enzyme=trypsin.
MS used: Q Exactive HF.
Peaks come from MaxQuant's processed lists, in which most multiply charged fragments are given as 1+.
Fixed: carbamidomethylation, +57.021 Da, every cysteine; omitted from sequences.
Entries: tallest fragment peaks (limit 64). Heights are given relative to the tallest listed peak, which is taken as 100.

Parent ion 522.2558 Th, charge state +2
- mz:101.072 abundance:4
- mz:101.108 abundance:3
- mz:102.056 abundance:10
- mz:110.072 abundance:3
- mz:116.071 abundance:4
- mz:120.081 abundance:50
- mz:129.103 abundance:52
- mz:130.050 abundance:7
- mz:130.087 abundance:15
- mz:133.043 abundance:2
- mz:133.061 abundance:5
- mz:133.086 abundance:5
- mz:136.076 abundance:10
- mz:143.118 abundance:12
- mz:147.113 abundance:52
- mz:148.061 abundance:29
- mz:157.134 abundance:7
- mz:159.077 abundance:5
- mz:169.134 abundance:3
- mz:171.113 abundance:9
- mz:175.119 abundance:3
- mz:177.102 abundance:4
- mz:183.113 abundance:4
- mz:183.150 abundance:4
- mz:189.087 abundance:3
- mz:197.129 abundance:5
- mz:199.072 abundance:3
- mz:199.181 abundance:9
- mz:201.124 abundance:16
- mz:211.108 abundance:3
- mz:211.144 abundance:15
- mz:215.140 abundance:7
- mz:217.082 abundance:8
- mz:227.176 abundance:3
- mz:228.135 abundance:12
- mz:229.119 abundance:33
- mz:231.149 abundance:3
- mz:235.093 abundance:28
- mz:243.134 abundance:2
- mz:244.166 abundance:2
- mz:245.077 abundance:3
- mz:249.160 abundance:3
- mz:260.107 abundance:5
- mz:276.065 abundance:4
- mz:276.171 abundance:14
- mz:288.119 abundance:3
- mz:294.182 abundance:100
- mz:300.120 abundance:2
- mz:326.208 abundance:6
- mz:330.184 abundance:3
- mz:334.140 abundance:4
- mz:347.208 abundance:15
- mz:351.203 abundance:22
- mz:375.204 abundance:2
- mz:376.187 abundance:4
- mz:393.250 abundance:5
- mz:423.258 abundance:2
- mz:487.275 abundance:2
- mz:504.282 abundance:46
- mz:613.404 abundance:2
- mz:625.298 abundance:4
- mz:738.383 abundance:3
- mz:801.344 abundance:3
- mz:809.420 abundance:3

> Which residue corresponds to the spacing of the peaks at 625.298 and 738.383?
Observed difference: 113.085. Matching residue: leucine or isoleucine (L/I). Residue mass: 113.084.

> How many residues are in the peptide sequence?
9 residues.

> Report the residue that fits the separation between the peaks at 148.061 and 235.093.
The interval measures 87.032 and matches serine (S), residue mass 87.032.

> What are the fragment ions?
y(1) +E at 148.061, y(2) +S at 235.093, b(5) at 625.298, b(6) +L at 738.383, b(7) +A at 809.420, y(1)-H2O at 130.050, y(2)-H2O at 217.082, y(3)-H2O at 288.119, a(1) at 101.108, int. DAF at 334.140, imm(E) at 102.056, imm(F) at 120.081, imm(Y) at 136.076

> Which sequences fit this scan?
KYDAFLASE (confidence 0.98)